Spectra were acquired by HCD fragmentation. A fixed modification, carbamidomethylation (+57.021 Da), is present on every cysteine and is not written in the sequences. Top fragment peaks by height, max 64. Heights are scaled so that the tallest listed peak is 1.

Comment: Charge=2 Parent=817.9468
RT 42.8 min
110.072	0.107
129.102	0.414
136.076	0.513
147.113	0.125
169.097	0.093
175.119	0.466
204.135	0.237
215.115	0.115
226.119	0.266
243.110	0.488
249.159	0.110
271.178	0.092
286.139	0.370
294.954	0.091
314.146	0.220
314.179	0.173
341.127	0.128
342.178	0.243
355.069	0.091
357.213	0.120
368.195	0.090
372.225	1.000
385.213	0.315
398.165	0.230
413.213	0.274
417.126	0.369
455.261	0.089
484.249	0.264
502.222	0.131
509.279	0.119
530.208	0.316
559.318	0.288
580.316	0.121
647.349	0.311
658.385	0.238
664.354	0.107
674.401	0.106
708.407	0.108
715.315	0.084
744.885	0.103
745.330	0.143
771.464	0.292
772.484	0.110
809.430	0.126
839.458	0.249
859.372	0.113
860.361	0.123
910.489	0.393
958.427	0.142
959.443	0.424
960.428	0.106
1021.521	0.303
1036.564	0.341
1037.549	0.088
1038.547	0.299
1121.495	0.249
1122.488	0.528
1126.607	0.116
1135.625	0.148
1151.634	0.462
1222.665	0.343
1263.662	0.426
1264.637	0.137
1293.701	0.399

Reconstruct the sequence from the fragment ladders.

The precursor m/z of 817.9468 at charge 2+ translates to a neutral mass of 1633.879 Da.

y series, C-terminal end first, starting from the mass of water plus a proton (19.018):
y1 147.113: +128.095 = K
y3 372.225: +225.112 = a gap that fits P + Q (order open)
y4 509.279: +137.054 = H
y5 580.316: +71.037 = A
y6 708.407: +128.091 = K
y7 839.458: +131.051 = M
y8 910.489: +71.031 = A
y9 1038.547: +128.058 = Q
y10 1151.634: +113.087 = L/I
y11 1222.665: +71.031 = A
y12 1293.701: +71.036 = A
From: last y ion; to: whole peptide (MH+); difference: 341.19 = a gap (residues unknown)

The b ladder begins at 1.007 (a proton) and is read from the N-terminus:
b ion 243.110: +242.103 = a gap that fits N + Q (order open)
b ion 342.178: +99.068 = V
b ion 413.213: +71.035 = A
b ion 484.249: +71.036 = A
b ion 1126.607: +642.358 = a gap (residues unknown)
b ion 1263.662: +137.055 = H
Remainder from the last b ion to MH+ minus water: 353.21 = a gap (residues unknown)

That gives (242.103 Da)VAALQAMKAH(225.112 Da)K; these steps do not settle the rest. L stands for leucine or isoleucine, which have the same mass.

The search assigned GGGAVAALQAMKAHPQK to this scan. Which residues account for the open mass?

The gap of 242.103 is GGGA, calculated 242.102.
The gap of 225.112 is PQ, calculated 225.111.
The peptide's calculated mass is 1633.872 Da.

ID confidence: almost certain, 99%
Peak identities: H immonium 110.072; y1-H2O 129.102; y1 147.113; a4 215.115; int(PQ) 226.119; b4 243.110; a5 314.179; b5 342.178; y3 372.225; b6 413.213; b7 484.249; y4 509.279; y5 580.316; y12²⁺ 647.349; y6 708.407; b16²⁺ 744.885; precursor-NH3²⁺ 809.430; y7 839.458; y8 910.489; y9-NH3 1021.521; b12-H2O 1037.549; y9 1038.547; b13 1126.607; y10 1151.634; y11 1222.665; b14 1263.662; y12 1293.701